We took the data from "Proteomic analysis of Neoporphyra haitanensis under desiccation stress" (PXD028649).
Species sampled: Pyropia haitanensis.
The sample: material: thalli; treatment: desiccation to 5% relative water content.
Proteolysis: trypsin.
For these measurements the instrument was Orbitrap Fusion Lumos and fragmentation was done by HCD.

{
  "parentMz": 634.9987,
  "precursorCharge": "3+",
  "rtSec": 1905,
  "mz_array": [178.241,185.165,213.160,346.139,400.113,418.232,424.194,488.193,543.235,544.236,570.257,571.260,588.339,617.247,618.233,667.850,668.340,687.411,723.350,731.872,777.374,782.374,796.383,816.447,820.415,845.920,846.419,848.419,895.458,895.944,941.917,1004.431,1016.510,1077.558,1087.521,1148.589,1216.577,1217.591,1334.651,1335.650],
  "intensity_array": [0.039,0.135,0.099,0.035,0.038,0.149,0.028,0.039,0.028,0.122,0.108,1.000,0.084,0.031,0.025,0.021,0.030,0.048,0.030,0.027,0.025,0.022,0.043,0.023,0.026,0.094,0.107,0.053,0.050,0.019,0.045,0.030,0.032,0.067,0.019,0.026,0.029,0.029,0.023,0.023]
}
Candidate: not identified
Observed mass: 1901.974 Da